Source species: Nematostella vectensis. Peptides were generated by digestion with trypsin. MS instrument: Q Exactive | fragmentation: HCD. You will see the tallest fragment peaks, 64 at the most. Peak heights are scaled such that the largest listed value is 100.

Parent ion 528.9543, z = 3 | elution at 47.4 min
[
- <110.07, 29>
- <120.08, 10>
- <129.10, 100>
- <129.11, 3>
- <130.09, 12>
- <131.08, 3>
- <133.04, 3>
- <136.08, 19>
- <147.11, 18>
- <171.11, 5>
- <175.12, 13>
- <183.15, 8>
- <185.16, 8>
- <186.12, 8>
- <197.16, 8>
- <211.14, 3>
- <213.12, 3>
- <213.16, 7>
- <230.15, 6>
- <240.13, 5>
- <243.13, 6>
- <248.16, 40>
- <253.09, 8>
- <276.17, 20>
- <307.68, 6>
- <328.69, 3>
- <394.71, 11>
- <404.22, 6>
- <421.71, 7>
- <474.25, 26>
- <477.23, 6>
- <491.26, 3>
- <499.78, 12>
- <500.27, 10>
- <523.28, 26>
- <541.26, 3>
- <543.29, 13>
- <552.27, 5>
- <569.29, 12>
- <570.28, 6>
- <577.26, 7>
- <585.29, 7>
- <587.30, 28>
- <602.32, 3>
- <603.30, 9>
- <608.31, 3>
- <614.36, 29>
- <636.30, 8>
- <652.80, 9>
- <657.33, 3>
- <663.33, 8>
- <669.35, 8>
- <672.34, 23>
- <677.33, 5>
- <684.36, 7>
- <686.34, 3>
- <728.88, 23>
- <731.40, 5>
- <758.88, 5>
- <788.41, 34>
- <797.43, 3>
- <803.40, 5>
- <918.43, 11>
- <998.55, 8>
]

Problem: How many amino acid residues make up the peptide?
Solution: Length: 14 residues.

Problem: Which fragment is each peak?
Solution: y1 (147.11), y2 (248.16), y4 (474.25), y5 (603.30), y6 (731.40), y7 (788.41), y7++ (394.71), y9 (998.55), y9++ (499.78), y10++ (543.29), y12++ (672.34), y13++ (728.88), b4 (500.27), b5 (587.30), b6 (684.36), b7 (797.43), b12++ (669.35), y1-H2O (129.10), y1-NH3 (130.09), y2-H2O (230.15), y5-H2O (585.29), y12-H2O++ (663.33), b5-H2O (569.29), b5-NH3 (570.28), p-NH3+++ (523.28), IG internal (171.11), PI-CO internal (183.15), GK internal (186.12), PI internal (211.14), IE internal (243.13)

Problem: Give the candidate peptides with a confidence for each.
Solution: KIEESPIGKEPETK
Match probability: 99%

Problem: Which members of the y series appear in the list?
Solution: y1, y2, y4, y5, y6, y7, y9, y10, y12 and y13.

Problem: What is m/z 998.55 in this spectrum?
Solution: At m/z 998.55 the ion is y9, which denotes the last 9 residues (PIGKEPETK), charge 1+.

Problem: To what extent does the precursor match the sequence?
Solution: Since the calculated m/z is 528.9542, the error works out to +0.3 ppm.